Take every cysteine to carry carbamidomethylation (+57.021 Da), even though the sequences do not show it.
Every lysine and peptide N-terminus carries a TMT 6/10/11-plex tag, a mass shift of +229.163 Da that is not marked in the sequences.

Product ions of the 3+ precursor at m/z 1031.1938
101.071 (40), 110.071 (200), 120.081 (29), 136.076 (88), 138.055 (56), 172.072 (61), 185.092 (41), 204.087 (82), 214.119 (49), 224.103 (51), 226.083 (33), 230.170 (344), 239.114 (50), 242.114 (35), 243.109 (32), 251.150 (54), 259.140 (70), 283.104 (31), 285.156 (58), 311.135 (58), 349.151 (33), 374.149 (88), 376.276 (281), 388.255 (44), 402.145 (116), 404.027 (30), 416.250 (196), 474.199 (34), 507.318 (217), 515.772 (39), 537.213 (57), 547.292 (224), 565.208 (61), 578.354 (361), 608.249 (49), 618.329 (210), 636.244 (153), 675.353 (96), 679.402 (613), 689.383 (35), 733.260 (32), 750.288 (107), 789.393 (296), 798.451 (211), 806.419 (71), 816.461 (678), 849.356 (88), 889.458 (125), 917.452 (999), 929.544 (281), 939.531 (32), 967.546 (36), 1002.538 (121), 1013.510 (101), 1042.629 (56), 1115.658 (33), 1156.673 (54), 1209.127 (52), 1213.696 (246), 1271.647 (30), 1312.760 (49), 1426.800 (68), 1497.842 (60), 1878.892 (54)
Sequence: WMAGNQLPSGCYANVGNLLHTAMK
How sure: 0.99
Modifications: only the fixed ones
Chemical formula: C130[13C]8H217N35[15N]2O37S3
Calculated monoisotopic mass: 3090.5607 Da
Precursor mass error: -0.4 ppm
Backbone bonds with an ion: 19 of 23
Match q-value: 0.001
From protein: Alpha-2-macroglobulin-like protein 1 (A2ML1, A8K2U0)
Position in protein: 1065-1088
Precursor neutral mass: 3090.560 Da
Ions assigned:
101.071: imm(Q)
110.071: imm(H)
136.076: imm(Y)
172.072: GN internal
185.092: PS internal
214.119: NV internal
224.103: PSG-H2O internal
230.170: tag ion
239.114: HT internal
242.114: PSG internal
243.109: NQ internal
251.150: LH internal
285.156: ANV internal
349.151: YAN internal
374.149: MAGN internal
376.276: y1+
388.255: a1+
402.145: PSGC internal
416.250: b1+
507.318: y2+
547.292: b2+
565.208: PSGCY internal
578.354: y3+
618.329: b3+
636.244: PSGCYA internal
675.353: b4+
679.402: y4+
789.393: b5+
798.451: y5-H2O+
816.461: y5+
889.458: a6+
917.452: b6+
929.544: y6+
1013.510: b7-NH3+
1042.629: y7+
1156.673: y8+
1209.127: y20++
1213.696: y9+
1271.647: b10+
1312.760: y10+
1426.800: y11+
1497.842: y12+
1878.892: b15+

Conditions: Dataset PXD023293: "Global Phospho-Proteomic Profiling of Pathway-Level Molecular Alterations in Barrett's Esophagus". Sample from Homo sapiens. Experimental condition: material: esophageal biopsy; multiplexed: Barrett's esophagus, paired adjacent normal and non-Barrett's control biopsies. The digesting enzyme was trypsin. Analysis was carried out on Q Exactive HF-X. The peak lists were processed by MaxQuant, which moves fragments of known charge to their 1+ m/z.